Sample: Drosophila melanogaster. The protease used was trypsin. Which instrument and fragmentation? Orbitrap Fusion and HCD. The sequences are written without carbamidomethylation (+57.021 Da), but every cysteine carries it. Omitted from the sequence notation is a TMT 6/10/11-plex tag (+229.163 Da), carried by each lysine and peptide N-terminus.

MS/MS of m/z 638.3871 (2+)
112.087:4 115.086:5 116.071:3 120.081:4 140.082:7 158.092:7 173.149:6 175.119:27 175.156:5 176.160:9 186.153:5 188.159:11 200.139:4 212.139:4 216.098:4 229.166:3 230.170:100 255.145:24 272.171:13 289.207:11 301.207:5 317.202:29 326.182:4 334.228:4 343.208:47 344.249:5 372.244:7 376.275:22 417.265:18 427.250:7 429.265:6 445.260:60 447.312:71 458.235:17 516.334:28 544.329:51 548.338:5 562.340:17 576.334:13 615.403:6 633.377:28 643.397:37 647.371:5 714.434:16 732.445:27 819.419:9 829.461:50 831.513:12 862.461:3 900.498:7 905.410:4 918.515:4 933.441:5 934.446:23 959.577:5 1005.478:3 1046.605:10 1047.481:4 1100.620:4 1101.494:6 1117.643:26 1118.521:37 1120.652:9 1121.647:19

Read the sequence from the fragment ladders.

From precursor m/z 638.3871 and charge 2+, the neutral mass comes to 1274.760 Da.

Beginning at water plus a proton (19.018), read the y ions from the C-terminus:
y1 376.275: +357.257 = K(+229.16)
y2 447.312: +71.037 = A
y3 562.340: +115.028 = D
y4 633.377: +71.037 = A
y5 732.445: +99.068 = V
y6 831.513: +99.068 = V
y7 959.577: +128.064 = Q
Remaining mass between the last y ion and MH+: 316.19 = S with the terminal +229.16

The b series is read from the N-terminus and starts from a proton (1.007):
b1 317.202: +316.195 = S with the terminal +229.16
b2 445.260: +128.058 = Q
b3 544.329: +99.069 = V
b4 643.397: +99.068 = V
b5 714.434: +71.037 = A
b6 829.461: +115.027 = D
b7 900.498: +71.037 = A
Step from the last b ion to MH+ less water: 357.26 = K(+229.16)

Calculated mass 1274.760 Da; matched peptide SQVVADAK.

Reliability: 99%
Annotated peaks:
230.170: intact tag
289.207: a1
317.202: b1
376.275: y1
417.265: a2
427.250: b2-H2O
445.260: b2
447.312: y2
516.334: a3
544.329: b3
562.340: y3
615.403: a4
633.377: y4
643.397: b4
714.434: b5
732.445: y5
829.461: b6
831.513: y6
900.498: b7
959.577: y7